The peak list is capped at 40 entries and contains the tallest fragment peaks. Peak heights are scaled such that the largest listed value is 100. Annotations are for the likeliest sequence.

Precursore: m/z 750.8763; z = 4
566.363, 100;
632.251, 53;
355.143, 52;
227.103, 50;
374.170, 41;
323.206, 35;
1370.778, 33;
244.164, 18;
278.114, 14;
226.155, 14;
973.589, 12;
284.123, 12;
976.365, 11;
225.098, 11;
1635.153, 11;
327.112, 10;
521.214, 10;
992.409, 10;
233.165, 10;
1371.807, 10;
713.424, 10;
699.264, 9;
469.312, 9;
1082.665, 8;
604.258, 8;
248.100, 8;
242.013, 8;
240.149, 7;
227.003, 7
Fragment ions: y2-H2O at 226.16; internal PE at 227.10; y2 at 244.16; b2 at 278.11; internal PPK at 323.21; internal PPC(+57.02) at 355.14; internal PEF at 374.17; y4 at 469.31; y5 at 566.36; b5 at 632.25; y6 at 713.42; y8 at 973.59; b8 at 976.37; y13 at 1370.78
Candidate sequences:
- (+57.02)-YGPPC(+57.02)PSC(+57.02)PAPEFLGGPSVFLFPPKPK (low)
Neutral mass: 2999.476 Da

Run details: The sample derives from Homo sapiens. Label-free proteomics of cerebrospinal fluid from children with bacterial meningitis, viral meningitis and non-infected hospital controls. The aim is to find proteins that distinguish bacterial meningitis from the other groups as diagnostic biomarkers. Experimental condition: material: cerebrospinal fluid. Digestion was done with trypsin. Data acquired on Q Exactive. Peaks come from MaxQuant's processed lists, in which most multiply charged fragments are given as 1+.